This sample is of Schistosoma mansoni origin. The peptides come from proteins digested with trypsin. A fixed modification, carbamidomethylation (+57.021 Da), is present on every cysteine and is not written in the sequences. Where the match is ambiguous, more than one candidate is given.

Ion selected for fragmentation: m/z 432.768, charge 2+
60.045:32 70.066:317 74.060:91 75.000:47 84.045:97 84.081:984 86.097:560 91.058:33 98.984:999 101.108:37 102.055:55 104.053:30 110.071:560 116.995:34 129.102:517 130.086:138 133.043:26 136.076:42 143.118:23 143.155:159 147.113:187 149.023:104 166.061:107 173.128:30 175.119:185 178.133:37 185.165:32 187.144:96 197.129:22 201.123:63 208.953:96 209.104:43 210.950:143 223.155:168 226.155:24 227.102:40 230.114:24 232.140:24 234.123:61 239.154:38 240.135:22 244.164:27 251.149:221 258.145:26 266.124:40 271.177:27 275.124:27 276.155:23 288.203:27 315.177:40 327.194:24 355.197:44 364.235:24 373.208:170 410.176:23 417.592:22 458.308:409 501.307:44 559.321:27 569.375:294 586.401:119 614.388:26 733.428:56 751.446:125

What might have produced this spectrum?
LHIKPEK - 0.90 or LHLKPEK - 0.05
The sequence fits with Ile and with Leu.

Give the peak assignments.
70.07 is imm P, 84.05 is imm E-18, 84.08 is imm K-17, 86.10 is imm L/I, 101.11 is imm K, 102.06 is imm E, 110.07 is imm H, 129.10 is y1-18, 130.09 is y1-17, 147.11 is y1, 223.16 is a2, 251.15 is b2, 258.15 is y2-18, 276.16 is y2, 355.20 is y3-18, 364.24 is b3, 373.21 is y3, 501.31 is y4, 614.39 is y5, 733.43 is y6-18, 751.45 is y6

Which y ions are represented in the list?
y1, y2, y3, y4, y5 and y6.

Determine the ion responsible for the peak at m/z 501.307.
The ion y4 accounts for m/z 501.307: the last 4 residues (KPEK), charge 1+.

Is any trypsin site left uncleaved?
None.

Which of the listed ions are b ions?
b2 and b3.